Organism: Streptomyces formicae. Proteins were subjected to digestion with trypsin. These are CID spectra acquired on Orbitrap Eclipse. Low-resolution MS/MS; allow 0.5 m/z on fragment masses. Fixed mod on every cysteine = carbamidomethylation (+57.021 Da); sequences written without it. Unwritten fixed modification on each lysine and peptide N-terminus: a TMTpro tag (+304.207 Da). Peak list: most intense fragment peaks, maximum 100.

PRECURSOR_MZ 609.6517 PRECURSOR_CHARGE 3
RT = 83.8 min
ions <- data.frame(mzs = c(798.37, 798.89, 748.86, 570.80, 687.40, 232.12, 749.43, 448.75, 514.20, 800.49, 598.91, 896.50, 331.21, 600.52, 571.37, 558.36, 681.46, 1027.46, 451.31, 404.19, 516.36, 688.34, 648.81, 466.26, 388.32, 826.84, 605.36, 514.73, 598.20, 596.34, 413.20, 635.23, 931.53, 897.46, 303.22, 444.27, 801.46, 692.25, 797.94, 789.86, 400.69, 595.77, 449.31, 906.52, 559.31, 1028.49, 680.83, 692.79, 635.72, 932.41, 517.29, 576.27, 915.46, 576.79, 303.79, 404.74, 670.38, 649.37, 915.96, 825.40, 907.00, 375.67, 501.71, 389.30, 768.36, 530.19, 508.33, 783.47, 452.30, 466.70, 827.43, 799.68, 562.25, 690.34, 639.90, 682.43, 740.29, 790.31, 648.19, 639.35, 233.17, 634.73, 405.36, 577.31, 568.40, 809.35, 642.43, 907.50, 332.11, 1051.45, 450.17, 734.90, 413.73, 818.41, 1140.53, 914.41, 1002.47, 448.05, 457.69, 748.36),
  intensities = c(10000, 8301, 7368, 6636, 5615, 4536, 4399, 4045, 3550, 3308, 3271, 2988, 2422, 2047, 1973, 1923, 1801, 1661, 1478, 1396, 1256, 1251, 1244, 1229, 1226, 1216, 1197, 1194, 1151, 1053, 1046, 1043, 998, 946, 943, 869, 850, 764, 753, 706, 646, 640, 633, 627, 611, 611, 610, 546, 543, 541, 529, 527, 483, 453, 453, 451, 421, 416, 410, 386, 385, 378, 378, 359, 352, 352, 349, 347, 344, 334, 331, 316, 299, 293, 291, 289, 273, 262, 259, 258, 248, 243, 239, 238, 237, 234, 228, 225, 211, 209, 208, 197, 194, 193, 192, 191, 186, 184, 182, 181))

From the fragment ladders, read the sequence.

With m/z 609.6517 and charge 3+, the precursor has a neutral mass of 1825.933 Da.

Stepping through the y ions from the C-terminus, beginning from water plus a proton (19.018):
y2 232.12: +213.10 = a gap, perhaps G + R, or N + V
y3 331.21: +99.09 = V
y4 444.27: +113.06 = L/I
y5 558.36: +114.09 = N
y6 687.40: +129.04 = E
y7 800.49: +113.09 = L/I
y8 931.53: +131.04 = M
y9 1002.47: +70.94 = A
The whole peptide (MH+) lies 824.47 above the last y ion, matching an unresolved gap

b ladder, read from the N-terminal end, beginning with a proton (1.007):
b(n) 681.46: +680.45 = an unresolved gap
b(n) 768.36: +86.90 = S
b(n) 825.40: +57.04 = G
b(n) 896.50: +71.10 = A
b(n) 1027.46: +130.96 = M
b(n) 1140.53: +113.07 = L/I

Combined: {680.45}SGAMLENLV{213.10}. These steps give only the mass of each gap. Mass does not tell L from I, so L stands for either.

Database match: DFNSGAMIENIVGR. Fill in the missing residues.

680.45 Da is [TMTpro]-DFN, whose residues add up to 680.345.
213.10 Da is GR, whose residues add up to 213.123.
Calculated mass 1825.932 Da; observed 1825.933 Da.

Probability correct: 99%
Ions assigned: 232.12 = y2; 331.21 = y3; 413.20 = b5++; 444.27 = y4; 448.75 = b6++; 466.26 = y8++; 514.20 = b7++; 558.36 = y5; 559.31 = y5 isotope; 570.80 = b8++; 635.23 = b9++; 670.38 = y6-NH3; 681.46 = b3; 682.43 = b3 isotope; 687.40 = y6; 688.34 = y6 isotope; 748.86 = b11++; 768.36 = b4; 798.37 = b12++; 800.49 = y7; 801.46 = y7 isotope; 825.40 = b5; 826.84 = b13++; 896.50 = b6; 897.46 = b6 isotope; 931.53 = y8; 932.41 = y8 isotope; 1002.47 = y9; 1027.46 = b7; 1028.49 = b7 isotope; 1140.53 = b8